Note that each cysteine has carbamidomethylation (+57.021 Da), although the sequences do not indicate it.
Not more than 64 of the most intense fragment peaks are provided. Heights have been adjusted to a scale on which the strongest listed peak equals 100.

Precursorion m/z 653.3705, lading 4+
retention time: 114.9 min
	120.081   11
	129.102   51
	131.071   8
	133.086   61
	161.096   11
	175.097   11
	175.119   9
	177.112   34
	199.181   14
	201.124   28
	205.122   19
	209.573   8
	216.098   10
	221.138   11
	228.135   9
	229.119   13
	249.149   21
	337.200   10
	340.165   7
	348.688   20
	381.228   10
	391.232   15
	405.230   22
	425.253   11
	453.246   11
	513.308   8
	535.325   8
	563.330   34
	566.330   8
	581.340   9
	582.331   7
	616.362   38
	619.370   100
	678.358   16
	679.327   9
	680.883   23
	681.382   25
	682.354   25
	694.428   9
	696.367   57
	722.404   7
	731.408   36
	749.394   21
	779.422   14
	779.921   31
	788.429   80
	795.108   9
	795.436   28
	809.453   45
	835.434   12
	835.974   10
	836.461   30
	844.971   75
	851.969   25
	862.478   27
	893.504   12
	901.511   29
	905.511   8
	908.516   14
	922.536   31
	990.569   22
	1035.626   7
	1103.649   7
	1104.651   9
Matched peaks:
175.119 y1 +R
563.330 y5
678.358 y6 +D
749.394 y7 +A
862.478 y8 +L
990.569 y9 +K
1103.649 y10 +I
616.362 y12²⁺ +GA
680.883 y13²⁺ +E
731.408 y14²⁺ +T
788.429 y15²⁺ +N
844.971 y16²⁺ +I
901.511 y17²⁺ +L
229.119 b2 +DL
582.331 b5 +KPQ
696.367 b6 +N
348.688 b6²⁺
809.453 b7 +L
405.230 b7²⁺
922.536 b8 +L
1035.626 b9 +I
722.404 y14-H2O²⁺
779.422 y15-H2O²⁺
779.921 y15-NH3²⁺
835.974 y16-H2O²⁺
836.461 y16-NH3²⁺
905.511 b8-NH3
566.330 b10-H2O²⁺
681.382 b12-H2O²⁺
201.124 a2
216.098 int NT
228.135 int NL
340.165 int PQN
453.246 int PQNL
120.081 Imm-F
1104.651 y10 13C
Potential peptides: {"DLKPQNLLINTEGAIKLADFGLAR": "confident, 99%"}
Mods: none; Molecular formula: C117H196N32O35; Calculated mass: 2609.4541 Da; Error: -0.5 ppm; Matched intensity: 60%; Cleavages seen: 16 of 23; Protein match: Cyclin-dependent kinase 2 (CDK2, P24941); Species: Homo sapiens; Residues the ladder does not order: D1-L2, K3-Q5, G13-A14, F20-A23

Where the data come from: The origin of the sample is Homo sapiens. Recorded for this sample: material: cultured breast cancer cells. The proteins underwent trypsin digestion. Fragment ions were generated by HCD.